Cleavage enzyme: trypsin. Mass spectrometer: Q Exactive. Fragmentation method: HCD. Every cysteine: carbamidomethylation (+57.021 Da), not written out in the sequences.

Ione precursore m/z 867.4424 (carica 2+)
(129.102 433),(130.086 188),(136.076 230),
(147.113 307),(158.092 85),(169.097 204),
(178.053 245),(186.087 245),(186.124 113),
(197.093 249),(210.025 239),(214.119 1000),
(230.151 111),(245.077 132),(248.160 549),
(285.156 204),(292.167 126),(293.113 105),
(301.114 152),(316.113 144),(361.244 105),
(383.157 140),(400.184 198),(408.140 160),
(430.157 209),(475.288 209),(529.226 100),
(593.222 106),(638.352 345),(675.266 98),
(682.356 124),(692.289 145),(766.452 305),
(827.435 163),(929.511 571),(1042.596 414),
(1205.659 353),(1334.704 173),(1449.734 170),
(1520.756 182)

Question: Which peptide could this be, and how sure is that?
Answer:
  VNADEYIYKYNITK 0.99

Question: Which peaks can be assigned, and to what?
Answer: {"y(1)": 147.11, "y(2)": 248.16, "y(3)": 361.24, "y(4)": 475.29, "y(5)": 638.35, "y(6)": 766.45, "y(7)": 929.51, "y(8)": 1042.60, "y(9)": 1205.66, "y(10)": 1334.70, "y(11)": 1449.73, "y(12)": 1520.76, "b(2)": 214.12, "b(3)": 285.16, "b(4)": 400.18, "b(5)": 529.23, "b(6)": 692.29, "y(1)-H2O": 129.10, "y(1)-NH3": 130.09, "y(2)-H2O": 230.15, "b(2)-NH3": 197.09, "b(4)-NH3": 383.16, "b(6)-NH3": 675.27, "a(2)": 186.12, "int(NA-CO)": 158.09, "int(NA)": 186.09, "int(DE)": 245.08, "int(YK)": 292.17, "int(EY)": 293.11, "int(NAD)": 301.11, "int(ADE)": 316.11, "int(DEY)": 408.14, "int(NADE)": 430.16, "imm(Y)": 136.08}

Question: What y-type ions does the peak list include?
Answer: y1, y2, y3, y4, y5, y6, y7, y8, y9, y10, y11 and y12.